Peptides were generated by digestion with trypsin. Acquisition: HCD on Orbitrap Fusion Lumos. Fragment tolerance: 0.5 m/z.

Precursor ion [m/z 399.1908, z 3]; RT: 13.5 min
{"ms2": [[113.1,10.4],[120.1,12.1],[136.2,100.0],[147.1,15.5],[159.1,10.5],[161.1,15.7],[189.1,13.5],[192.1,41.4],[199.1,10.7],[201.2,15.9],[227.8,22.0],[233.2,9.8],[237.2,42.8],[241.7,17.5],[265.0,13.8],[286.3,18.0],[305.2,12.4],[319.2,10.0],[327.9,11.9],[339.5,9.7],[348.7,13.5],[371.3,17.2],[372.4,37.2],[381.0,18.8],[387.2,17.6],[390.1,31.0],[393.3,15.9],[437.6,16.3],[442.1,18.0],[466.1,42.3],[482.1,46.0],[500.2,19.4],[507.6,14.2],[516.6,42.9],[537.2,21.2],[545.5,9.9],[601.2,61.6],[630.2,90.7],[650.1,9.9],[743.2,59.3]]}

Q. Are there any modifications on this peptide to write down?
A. No modification to report.

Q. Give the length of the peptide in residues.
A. Peptide length = 11 residues.

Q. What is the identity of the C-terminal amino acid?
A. Lysine [K].

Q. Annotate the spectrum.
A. y1 +K (147.1); y3 +GT (305.2); y4 +H (442.1); y5^3 +M (192.1); y6 +G (630.2); y7 +L (743.2); y7^2 (372.4); y9^2 +GM (466.1); y10^2 +T (516.6); b2 +YT (265.0); a2 (237.2); prec-18^3 (393.3); imm Y (136.2)

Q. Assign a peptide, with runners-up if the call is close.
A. YTGMLGMHGTK
Probability correct: 0.99